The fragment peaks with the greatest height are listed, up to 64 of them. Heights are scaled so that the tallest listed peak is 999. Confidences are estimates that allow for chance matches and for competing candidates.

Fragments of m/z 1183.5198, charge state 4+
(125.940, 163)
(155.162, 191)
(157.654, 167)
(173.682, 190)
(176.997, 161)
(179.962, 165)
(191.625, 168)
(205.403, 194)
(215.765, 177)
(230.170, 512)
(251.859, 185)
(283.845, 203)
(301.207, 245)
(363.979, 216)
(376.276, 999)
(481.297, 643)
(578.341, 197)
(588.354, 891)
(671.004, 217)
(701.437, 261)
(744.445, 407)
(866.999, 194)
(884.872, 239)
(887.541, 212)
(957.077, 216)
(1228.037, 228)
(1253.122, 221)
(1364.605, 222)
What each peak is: 376.276: y1 +K[+229.1629], 588.354: y3 +PD, 701.437: y4 +L, 887.541: y6 +SV, 301.207: b1 +[+229.1629]-A, 481.297: b3-H3PO4, 230.170: tag ion
Possible sequences:
1. [+229.1629]-APT[+79.9663]PVS[+79.9663]ASSEVSPESQEDSETPAEEDSGSEQPPN[+0.9840]SVLPDK[+229.1629] picked at isotope +1 (doubtful)
2. [+229.1629]-APT[+79.9663]PVSASSEVS[+79.9663]PESQEDSETPAEEDSGSEQPPNSVLPDK[+229.1629] picked at isotope +2 (doubtful)
3. [+229.1629]-APT[+79.9663]PVSASSEVSPESQEDSET[+79.9663]PAEEDSGSEQPPNSVLPDK[+229.1629] picked at isotope +2 (doubtful)

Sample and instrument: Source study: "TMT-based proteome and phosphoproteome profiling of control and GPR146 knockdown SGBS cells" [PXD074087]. The sample originates from Homo sapiens. The study asks how the orphan receptor GPR146 shapes protein abundance and phosphorylation signalling in human SGBS preadipocytes. Control and GPR146 knockdown cells (three replicates each) were multiplexed with TMT6plex and analysed as total proteome input and as TiO2-enriched phosphopeptides, each fractionated by high-pH reversed phase. Conditions of this sample: strain: SGBS; material: preadipocyte cells; extract: TiO2-enriched phosphopeptides; multiplexed conditions: control and GPR146 knockdown, 3 replicates each. Protease for the digest: trypsin. Instrument and fragmentation method: Orbitrap Fusion Lumos, HCD.